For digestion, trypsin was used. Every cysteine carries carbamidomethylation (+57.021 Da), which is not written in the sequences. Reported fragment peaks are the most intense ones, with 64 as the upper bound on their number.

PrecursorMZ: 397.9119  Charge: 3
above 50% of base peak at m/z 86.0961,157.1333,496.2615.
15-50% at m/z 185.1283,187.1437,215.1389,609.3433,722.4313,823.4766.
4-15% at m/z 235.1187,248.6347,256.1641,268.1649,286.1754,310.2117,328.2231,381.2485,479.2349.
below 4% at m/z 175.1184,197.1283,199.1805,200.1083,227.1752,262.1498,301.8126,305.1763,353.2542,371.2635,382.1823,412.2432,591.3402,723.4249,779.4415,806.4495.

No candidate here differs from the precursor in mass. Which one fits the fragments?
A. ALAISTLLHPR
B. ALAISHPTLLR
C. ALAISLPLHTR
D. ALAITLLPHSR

D. Matched b and y ions stand at 5 for A, 5 for B, 5 for C and 12 for D.

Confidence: 0.99
Peaks accounted for:
- 86.0961: imm. L/I
- 157.1333: a2+
- 175.1184: y1+
- 185.1283: b2+
- 187.1437: IT-CO internal
- 197.1283: IT-H2O internal
- 199.1805: LL-CO internal
- 200.1083: y3++
- 215.1389: IT internal
- 227.1752: LL internal
- 235.1187: PH internal
- 248.6347: y4++
- 256.1641: b3+
- 262.1498: y2+
- 268.1649: AIT-H2O internal
- 286.1754: AIT internal
- 305.1763: y5++
- 310.2117: ITL-H2O internal
- 328.2231: ITL internal
- 382.1823: y3-NH3+
- 412.2432: y7++
- 479.2349: y4-NH3+
- 496.2615: y4+
- 591.3402: y5-H2O+
- 609.3433: y5+
- 722.4313: y6+
- 806.4495: y7-NH3+
- 823.4766: y7+